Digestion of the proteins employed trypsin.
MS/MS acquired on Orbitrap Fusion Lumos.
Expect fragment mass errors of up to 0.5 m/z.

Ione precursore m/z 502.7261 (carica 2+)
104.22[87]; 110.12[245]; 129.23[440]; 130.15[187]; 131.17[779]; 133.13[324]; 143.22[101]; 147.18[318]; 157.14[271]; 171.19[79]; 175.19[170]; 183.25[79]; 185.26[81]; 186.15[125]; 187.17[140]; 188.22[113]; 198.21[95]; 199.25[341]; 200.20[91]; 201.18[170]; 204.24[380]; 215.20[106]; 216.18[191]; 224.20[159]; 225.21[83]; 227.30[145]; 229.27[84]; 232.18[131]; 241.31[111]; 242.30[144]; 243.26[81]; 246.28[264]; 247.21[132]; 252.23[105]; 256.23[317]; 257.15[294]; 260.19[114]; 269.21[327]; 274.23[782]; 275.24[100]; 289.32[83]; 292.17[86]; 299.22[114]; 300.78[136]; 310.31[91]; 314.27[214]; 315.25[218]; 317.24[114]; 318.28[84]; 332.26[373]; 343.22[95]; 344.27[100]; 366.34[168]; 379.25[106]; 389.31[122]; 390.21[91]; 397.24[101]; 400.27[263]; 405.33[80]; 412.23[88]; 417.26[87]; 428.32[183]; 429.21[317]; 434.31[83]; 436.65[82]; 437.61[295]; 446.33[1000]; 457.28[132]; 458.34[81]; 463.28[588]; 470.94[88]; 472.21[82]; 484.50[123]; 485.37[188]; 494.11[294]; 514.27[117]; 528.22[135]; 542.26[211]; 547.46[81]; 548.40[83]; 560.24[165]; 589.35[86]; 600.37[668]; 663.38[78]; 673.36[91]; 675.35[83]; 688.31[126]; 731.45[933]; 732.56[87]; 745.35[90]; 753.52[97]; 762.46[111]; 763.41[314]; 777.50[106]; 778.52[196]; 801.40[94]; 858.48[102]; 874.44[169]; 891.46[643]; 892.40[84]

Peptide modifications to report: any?
Yes. Modification entry: carbamidomethylation on C2.

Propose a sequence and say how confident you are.
LC[+57.0215]MHMQGK [firm, 99%]

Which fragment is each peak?
ion	m/z
Imm-M	104.22
Imm-H	110.12
y1-H2O	129.23
y1	147.18
y2-H2O	186.15
y2-NH3	187.17
y2	204.24
a2	246.28
b2-H2O	256.23
b2	274.23
y3-H2O	314.27
y3-NH3	315.25
y3	332.26
b3	405.33
y7²⁺ or y4-NH3	446.33
y4	463.28
b4	542.26
y5	600.37
b5	673.36
y6	731.45
y6 M+1	732.56
b6	801.40
b7	858.48
y7-NH3	874.44
y7	891.46
y7 M+1	892.40